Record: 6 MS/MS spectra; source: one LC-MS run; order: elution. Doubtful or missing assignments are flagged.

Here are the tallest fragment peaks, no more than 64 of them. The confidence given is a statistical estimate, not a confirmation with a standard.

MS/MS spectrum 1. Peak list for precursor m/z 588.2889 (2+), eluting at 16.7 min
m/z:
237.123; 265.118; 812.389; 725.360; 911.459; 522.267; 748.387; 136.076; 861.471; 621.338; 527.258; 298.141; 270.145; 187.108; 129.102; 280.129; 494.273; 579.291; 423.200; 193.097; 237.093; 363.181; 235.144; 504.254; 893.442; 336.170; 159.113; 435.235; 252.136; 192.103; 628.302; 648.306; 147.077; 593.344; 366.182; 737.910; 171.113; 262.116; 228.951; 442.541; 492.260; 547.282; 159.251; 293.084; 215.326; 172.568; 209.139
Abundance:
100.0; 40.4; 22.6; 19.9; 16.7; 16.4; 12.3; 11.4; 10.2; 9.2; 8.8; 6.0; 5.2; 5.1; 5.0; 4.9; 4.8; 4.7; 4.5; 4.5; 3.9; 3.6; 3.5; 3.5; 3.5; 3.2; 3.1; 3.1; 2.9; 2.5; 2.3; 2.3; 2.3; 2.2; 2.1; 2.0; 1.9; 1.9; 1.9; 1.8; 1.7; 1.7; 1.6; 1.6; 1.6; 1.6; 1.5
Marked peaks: 147.08 = y2 +GA; 527.26 = y6; 628.30 = y7 +T; 725.36 = y8 +P; 363.18 = y8^2; 812.39 = y9 +S; 911.46 = y10 +V; 265.12 = b2 +TY; 893.44 = y10-18; 237.12 = a2; 159.11 = int VS-28; 187.11 = int VS; 336.17 = int PTH; 423.20 = int SPTH; 435.24 = int PTHV; 492.26 = int PTHVG; 579.29 = int PTHVGS; 136.08 = imm Y
Likeliest peptide: TYVSPTHVGSGA - firm, 99%
Matched intensity: 68%
Observed mass: 1174.563 Da

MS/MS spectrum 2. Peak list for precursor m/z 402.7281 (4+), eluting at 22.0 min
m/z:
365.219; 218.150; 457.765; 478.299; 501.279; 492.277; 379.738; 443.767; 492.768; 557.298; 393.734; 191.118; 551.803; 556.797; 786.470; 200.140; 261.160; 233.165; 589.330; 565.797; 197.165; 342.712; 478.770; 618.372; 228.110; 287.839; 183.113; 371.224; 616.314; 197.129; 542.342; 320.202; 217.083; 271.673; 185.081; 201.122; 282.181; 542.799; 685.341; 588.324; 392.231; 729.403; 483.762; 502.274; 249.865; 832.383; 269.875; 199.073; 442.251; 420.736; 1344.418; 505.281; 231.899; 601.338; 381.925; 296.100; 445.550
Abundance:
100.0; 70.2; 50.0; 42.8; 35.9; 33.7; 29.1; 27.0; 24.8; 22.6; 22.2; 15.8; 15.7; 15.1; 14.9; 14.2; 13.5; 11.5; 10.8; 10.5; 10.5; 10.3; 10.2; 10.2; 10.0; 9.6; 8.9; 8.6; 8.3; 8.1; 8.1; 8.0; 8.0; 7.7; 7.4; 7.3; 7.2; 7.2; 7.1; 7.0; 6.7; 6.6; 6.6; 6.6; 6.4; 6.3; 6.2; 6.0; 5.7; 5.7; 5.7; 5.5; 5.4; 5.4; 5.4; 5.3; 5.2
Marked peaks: 218.15 = y2 +AK; 365.22 = y3 +F; 183.11 = y3^2; 478.30 = y4 +I; 542.34 = b4; 271.67 = b4^2; 320.20 = b5^2 +P; 786.47 = b6 +F; 393.73 = b6^2; 457.77 = b7^2 +Q; 501.28 = b8^2 +S; 565.80 = b9^2 +E; 200.14 = y2-18; 201.12 = y2-17; 589.33 = y5-18; 282.18 = b2-17; 492.28 = b8-18^2; 492.77 = b8-17^2; 556.80 = b9-18^2; 557.30 = b9-17^2; 199.07 = int SE-18; 217.08 = int SE; 233.17 = int IF-28; 261.16 = int IF
Likeliest peptide: (+57.02)-KLSRPFQSEIFAK - tentative, 40% / K(+57.02)LSRPFQSEIFAK - speculative, 35% / none of these - speculative, 25%
Observed mass: 1606.883 Da

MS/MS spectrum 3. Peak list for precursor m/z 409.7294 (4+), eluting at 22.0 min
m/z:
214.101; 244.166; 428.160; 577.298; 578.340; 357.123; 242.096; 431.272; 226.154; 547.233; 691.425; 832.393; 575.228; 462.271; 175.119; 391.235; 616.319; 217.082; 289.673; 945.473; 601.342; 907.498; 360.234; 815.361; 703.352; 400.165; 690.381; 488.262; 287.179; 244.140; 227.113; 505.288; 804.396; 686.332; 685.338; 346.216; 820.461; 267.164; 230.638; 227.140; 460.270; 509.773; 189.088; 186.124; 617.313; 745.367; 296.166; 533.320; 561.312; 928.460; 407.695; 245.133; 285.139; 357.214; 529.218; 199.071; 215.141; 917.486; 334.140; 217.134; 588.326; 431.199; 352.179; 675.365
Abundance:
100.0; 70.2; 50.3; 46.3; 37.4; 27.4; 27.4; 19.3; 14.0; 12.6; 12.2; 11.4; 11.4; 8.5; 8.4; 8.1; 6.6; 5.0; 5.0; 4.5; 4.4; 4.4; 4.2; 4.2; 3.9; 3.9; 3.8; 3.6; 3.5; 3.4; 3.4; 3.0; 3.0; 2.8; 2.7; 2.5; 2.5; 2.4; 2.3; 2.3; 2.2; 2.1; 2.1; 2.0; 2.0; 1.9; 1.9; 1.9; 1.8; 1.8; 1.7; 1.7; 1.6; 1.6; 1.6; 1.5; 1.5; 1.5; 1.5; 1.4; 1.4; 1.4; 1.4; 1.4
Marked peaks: 175.12 = y1 +R; 360.23 = y2 +K(+57.02); 431.27 = y3 +A; 578.34 = y4 +F; 289.67 = y4^2; 691.43 = y5 +I; 346.22 = y5^2; 820.46 = y6 +E; 907.50 = y7 +S; 601.34 = b5; 945.47 = b8 +QSE; 561.31 = y4-17; 509.77 = y8-17^2; 928.46 = b8-17; 917.49 = a8
Likeliest peptide: LSRPFQSEIFAK(+57.02)R - good, 90%
Matched intensity: 19%
Observed mass: 1634.888 Da

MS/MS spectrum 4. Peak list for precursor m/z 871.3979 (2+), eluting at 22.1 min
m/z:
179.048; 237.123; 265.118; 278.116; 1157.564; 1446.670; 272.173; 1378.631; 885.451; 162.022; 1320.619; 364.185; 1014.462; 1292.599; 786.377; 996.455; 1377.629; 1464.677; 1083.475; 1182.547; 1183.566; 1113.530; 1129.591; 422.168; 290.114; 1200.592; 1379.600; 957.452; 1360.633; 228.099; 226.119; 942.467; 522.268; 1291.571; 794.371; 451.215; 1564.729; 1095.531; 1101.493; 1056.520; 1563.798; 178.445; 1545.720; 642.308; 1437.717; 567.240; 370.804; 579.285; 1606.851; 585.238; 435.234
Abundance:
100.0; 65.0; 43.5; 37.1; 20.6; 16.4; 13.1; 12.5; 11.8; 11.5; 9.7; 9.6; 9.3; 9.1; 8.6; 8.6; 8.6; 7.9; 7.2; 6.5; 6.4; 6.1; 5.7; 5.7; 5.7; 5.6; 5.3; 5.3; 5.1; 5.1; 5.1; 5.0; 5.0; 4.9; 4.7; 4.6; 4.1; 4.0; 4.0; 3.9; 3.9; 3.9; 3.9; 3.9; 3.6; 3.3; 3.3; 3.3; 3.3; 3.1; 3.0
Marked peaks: 179.05 = y1 +C(+57.02); 278.12 = y2 +V; 422.17 = y4 +GS; 585.24 = y5 +Y; 1291.57 = y13; 265.12 = b2 +TY; 364.19 = b3 +V; 451.22 = b4 +S; 786.38 = b7 +PTH; 885.45 = b8 +V; 942.47 = b9 +G; 1157.56 = b12 +SGA; 579.29 = b12^2; 1320.62 = b13 +Y; 1377.63 = b14 +G; 1464.68 = b15 +S; 1446.67 = b15-18; 1545.72 = b16-18; 237.12 = a2; 435.23 = int PTHV; 1378.63 = b14+i
Likeliest peptide: TYVSPTHVGSGAYGSVC(+57.02) - firm, 99%
Matched intensity: 69%
Observed mass: 1740.781 Da

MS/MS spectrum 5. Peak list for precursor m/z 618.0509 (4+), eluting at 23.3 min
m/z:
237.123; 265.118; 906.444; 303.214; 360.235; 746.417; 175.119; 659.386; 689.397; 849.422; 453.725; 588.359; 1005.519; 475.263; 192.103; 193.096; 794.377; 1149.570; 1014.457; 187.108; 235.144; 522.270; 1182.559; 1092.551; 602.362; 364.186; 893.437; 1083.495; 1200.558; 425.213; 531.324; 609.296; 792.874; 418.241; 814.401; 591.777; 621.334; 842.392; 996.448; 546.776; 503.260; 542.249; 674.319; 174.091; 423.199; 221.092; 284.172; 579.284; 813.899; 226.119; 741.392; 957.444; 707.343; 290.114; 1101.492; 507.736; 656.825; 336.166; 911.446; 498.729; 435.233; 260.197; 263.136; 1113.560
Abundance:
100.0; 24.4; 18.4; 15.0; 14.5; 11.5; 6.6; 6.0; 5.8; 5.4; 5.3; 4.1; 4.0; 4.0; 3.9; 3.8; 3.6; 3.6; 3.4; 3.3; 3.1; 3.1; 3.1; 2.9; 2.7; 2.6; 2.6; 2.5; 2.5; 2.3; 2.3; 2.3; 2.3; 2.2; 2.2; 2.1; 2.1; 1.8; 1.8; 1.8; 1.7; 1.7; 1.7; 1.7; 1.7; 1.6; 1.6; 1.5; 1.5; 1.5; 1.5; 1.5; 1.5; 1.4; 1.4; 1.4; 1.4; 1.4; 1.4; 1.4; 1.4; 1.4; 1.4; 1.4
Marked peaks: 175.12 = y1 +R; 303.21 = y2 +K; 475.26 = y3 +D(+57.02); 659.39 = y5 +AI; 746.42 = y6 +S; 906.44 = y7 +C(+57.02); 453.73 = y7^2; 1005.52 = y8 +V; 503.26 = y8^2; 1092.55 = y9 +S; 546.78 = y9^2; 1149.57 = y10 +G; 656.83 = y11^2 +Y; 792.87 = y15^2; 265.12 = b2 +TY; 364.19 = b3 +V; 579.28 = b12^2; 237.12 = a2; 187.11 = int VS; 193.10 = int YG-28; 221.09 = int YG; 336.17 = int PTH; 423.20 = int SPTH; 435.23 = int PTHV
Likeliest peptide: TYVSPTHVGSGAYGSVC(+57.02)SAID(+57.02)KR - speculative, 30% / TYVSPTHVGSGAYGSVC(+57.02)SAIDK(+57.02)R - speculative, 30% / none of these - tentative, 40%
Observed mass: 2468.174 Da

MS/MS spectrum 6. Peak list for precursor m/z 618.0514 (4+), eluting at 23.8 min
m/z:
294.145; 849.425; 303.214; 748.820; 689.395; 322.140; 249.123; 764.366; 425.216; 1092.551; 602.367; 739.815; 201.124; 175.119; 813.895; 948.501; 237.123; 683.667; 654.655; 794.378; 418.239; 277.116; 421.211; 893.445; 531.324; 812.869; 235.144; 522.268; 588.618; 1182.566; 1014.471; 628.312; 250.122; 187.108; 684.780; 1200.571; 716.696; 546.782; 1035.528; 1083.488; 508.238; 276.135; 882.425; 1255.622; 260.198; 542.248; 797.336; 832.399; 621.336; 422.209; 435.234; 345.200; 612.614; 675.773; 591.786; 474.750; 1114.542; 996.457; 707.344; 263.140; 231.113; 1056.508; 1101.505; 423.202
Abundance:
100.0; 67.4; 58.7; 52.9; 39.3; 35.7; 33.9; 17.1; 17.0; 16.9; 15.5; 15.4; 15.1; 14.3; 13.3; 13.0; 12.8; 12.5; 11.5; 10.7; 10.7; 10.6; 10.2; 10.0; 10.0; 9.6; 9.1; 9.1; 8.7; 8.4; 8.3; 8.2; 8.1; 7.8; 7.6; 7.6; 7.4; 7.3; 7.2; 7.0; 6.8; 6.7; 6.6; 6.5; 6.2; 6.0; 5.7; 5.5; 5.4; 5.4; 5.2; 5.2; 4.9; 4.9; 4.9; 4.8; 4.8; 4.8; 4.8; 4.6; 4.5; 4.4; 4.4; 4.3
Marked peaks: 175.12 = y1 +R; 303.21 = y2 +K; 418.24 = y3 +D; 531.32 = y4 +I; 602.37 = y5 +A; 689.40 = y6 +S; 345.20 = y6^2; 849.43 = y7 +C(+57.02); 425.22 = y7^2; 948.50 = y8 +V; 474.75 = y8^2; 1035.53 = y9 +S; 1092.55 = y10 +G; 546.78 = y10^2; 1255.62 = y11 +Y; 628.31 = y11^2; 764.37 = y15^2; 813.90 = y16^2 +V; 882.43 = y17^2 +H; 588.62 = y17^3; 654.66 = y19^3 +PT; 683.67 = y20^3 +S; 716.70 = y21^3 +V; 322.14 = b2 +(+57.02)-TY; 421.21 = b3 +V; 508.24 = b4 +S; 422.21 = b7^2 +PTH; 832.40 = y7-17; 294.15 = a2; 187.11 = int VS; 235.14 = int YV-28; 263.14 = int YV; 423.20 = int SPTH; 435.23 = int PTHV
Likeliest peptide: (+57.02)-TYVSPTHVGSGAYGSVC(+57.02)SAIDKR - fair, 70% / none of these - speculative, 30%
Observed mass: 2468.176 Da

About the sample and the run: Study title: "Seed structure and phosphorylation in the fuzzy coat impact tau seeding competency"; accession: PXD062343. The analysed material came from Homo sapiens. Sample conditions: treatment: GSK3 beta + SAPK4 (MAPK13) + CK1 delta kinases. Enzymatic digestion was performed using trypsin. MS2 spectra: HCD, acquired on Orbitrap Exploris 480.